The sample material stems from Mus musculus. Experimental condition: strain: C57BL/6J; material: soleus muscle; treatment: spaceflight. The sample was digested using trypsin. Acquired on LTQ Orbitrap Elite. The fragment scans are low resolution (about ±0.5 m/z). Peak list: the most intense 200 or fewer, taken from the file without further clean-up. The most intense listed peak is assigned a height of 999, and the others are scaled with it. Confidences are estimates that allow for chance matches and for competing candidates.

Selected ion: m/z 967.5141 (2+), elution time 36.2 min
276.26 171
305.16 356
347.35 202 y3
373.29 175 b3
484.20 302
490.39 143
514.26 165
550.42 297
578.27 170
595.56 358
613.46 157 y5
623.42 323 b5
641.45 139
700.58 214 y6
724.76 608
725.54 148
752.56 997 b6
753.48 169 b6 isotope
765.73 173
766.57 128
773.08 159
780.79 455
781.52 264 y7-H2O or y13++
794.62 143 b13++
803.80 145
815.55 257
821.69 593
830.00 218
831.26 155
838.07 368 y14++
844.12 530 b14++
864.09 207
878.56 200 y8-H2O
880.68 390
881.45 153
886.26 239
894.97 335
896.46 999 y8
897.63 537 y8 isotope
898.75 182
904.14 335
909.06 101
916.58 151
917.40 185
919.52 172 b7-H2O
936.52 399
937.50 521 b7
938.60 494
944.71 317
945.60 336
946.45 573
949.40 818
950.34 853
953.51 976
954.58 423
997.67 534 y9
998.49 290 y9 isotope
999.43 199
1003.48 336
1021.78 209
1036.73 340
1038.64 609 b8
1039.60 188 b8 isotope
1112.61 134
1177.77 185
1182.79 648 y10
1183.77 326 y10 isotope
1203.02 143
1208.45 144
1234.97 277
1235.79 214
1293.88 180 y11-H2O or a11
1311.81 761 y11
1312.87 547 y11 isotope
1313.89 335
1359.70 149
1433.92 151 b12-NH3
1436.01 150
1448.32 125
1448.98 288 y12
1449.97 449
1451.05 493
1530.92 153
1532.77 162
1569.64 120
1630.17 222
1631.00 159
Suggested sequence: VC(+57.02)LLHEK(+57.02)TPVSEHVTK
ID confidence: 90%
Calculated monoisotopic mass: 1933.0091 Da; Mass error: +2.3 ppm; Matched intensity: 38%; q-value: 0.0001; From protein: Albumin (Alb, P07724); Position in protein: 484-499; Taxon: Mus musculus; Precursor neutral mass: 1933.014 Da